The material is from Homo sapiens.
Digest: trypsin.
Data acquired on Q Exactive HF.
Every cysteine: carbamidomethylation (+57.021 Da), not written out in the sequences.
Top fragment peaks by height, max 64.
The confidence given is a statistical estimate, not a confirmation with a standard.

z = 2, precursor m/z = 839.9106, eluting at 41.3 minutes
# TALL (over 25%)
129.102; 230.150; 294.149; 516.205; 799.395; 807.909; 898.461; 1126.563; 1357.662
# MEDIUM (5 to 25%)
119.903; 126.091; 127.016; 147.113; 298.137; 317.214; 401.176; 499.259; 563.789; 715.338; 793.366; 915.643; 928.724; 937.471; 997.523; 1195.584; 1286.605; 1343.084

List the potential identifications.
1) REDDK[Acetyl]LVVECVM[Oxidation]K - 99%

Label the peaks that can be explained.
807.909 -> p-CH4SO++, 799.395 -> b6+, 516.205 -> b4+, 898.461 -> b7+, 294.149 -> y2+, 230.150 -> y2-CH4SO+, 129.102 -> y1-H2O+, 1126.563 -> b9+, 997.523 -> b8+, 147.113 -> y1+, 1286.605 -> b10+, 563.789 -> b9++, 499.259 -> b8++, 401.176 -> b3+, 126.091 -> immonium K(ac)-NH3